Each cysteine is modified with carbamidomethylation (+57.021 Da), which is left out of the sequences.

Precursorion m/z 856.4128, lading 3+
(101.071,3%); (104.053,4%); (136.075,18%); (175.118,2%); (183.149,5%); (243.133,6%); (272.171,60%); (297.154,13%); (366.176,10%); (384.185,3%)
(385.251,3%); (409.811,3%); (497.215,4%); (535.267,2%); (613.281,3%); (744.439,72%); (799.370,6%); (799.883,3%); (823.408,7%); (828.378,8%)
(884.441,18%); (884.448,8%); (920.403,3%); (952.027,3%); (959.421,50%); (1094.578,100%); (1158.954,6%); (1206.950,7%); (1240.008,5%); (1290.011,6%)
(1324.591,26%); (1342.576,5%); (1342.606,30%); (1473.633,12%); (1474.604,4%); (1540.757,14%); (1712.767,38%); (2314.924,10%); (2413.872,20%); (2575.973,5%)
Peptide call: AEQDREVMPAQSMPLPTELGDPR - 0.90
Theoretical neutral mass: 2566.2156 Da; Explained intensity: 54%; From protein: Protein AHNAK2 (AHNAK2, Q8IVF2)
Peaks accounted for: immonium Q (101.071); immonium M (104.053); y(1) (175.118); int EL (243.133); y(2) (272.171); int PAQ (297.154); int PAQS (384.185); int PTELGD (613.281); b(7) (828.378); y(8) (884.448); b(8) (959.421); y(10) (1094.578); b(12)-H2O (1324.591); b(12) (1342.606); b(13) (1473.633)

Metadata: Source organism: Homo sapiens. Sample details: strain: HCT116; material: cells; treatment: DSP crosslinking; extract: immunoprecipitation, on-bead tryptic digest. The peptides come from proteins digested with trypsin. The data come from Q Exactive Plus. Multiply charged fragments may be listed at their singly charged m/z, since the data were charge-deconvoluted.